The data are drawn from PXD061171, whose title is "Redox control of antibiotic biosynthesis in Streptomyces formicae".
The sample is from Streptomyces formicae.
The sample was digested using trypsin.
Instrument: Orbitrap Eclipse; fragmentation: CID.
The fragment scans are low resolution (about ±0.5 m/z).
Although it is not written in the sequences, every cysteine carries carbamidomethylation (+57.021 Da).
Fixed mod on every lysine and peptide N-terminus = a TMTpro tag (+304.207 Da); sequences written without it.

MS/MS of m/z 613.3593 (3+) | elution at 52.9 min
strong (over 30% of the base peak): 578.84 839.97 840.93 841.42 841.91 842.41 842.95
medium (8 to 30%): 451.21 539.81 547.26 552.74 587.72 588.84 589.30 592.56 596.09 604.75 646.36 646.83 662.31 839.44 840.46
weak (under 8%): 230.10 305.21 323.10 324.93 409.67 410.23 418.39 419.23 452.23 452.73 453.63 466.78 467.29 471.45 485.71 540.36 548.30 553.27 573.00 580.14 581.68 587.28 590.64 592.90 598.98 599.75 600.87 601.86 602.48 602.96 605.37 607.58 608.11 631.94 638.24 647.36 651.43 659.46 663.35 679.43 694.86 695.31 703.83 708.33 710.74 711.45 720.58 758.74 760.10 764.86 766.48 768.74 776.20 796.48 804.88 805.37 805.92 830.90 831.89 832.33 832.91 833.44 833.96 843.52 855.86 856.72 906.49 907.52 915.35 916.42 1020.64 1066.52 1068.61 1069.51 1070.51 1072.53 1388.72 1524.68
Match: LEDRNPTGSIK
Estimated confidence: good
Other contenders: none found
Calculated monoisotopic mass: 1837.0555 Da
Matched intensity: 10%
Cleavages seen: 7 of 10
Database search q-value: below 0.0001
Order not fixed by the main ion series: R4-N5, P6-T7, S9-I10
Assigned peaks: 418.39 = b1, 451.21 = y1, 452.23 = y1 M+1, 466.78 = b5^2, 547.26 = b2, 589.30 = y8^2, 646.83 = y9^2, 651.43 = y3, 662.31 = b3, 663.35 = b3 M+1, 708.33 = y4, 906.49 = y6, 907.52 = y6 M+1